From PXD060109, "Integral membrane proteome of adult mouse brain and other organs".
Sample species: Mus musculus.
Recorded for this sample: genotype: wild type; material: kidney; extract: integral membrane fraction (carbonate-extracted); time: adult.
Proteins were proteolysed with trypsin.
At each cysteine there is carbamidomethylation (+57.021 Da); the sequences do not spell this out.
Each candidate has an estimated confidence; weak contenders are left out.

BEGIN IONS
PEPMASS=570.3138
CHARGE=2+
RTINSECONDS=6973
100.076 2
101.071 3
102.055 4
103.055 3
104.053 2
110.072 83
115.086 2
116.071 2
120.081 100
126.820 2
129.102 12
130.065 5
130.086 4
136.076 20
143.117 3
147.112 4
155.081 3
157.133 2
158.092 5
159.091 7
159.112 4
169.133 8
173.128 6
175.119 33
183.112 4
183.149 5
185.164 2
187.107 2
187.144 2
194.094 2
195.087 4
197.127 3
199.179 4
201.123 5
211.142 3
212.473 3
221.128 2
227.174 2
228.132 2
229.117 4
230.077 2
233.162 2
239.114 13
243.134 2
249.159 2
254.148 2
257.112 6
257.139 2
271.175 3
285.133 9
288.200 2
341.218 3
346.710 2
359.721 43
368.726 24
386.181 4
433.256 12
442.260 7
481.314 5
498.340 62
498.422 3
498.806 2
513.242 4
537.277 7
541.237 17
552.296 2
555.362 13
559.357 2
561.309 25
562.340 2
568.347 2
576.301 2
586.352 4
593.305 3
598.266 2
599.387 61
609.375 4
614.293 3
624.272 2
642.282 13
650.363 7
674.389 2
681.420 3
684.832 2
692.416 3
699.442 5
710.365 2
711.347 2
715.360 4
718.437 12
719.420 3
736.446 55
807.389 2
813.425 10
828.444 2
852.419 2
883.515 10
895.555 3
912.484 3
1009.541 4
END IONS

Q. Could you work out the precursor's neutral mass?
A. The calculation (m/z − 1.00728) × 2 returns 1138.613 Da.

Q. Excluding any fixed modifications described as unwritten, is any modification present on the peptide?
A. Yes. To be listed: formylation on the N-terminus.

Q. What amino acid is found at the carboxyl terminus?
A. R (arginine).

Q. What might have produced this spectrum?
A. (fo)-DLFHTPILR
Match probability: 0.85

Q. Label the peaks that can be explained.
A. 110.072 immonium H | 120.081 immonium F | 158.092 y1-NH3 | 175.119 y1 | 183.149 int(PI-CO) | 199.179 int(IL-CO) | 211.142 int(PI) | 227.174 int(IL) | 229.117 a2 | 239.114 int(HT) | 257.112 b2 | 257.139 int(FH-CO) | 271.175 y2-NH3 | 285.133 int(FH) | 288.200 y2 | 359.721 y6-H2O++ | 368.726 y6++ | 386.181 int(FHT) | 433.256 y7-H2O++ | 442.260 y7++ | 481.314 y4-NH3 | 498.340 y4 | 498.806 y8++ | 513.242 a4 | 541.237 b4 | 561.309 p-H2O++ | 599.387 y5 | 614.293 a5 | 624.272 b5-H2O | 642.282 b5 | 718.437 y6-H2O | 719.420 y6-NH3 | 736.446 y6 | 852.419 b7 | 883.515 y7

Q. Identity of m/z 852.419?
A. The signal at m/z 852.419 corresponds to b7, namely the first 7 residues (DLFHTPI), charge 1+.

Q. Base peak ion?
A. For m/z 120.081, the assignment is immonium F: the immonium ion of phenylalanine.

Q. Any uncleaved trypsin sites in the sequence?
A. None.

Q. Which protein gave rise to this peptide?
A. Solute carrier family 22, member 30 (Slc22a30, Q96LX3), residues 339 to 347; the same sequence is also encoded elsewhere (other genes: 1).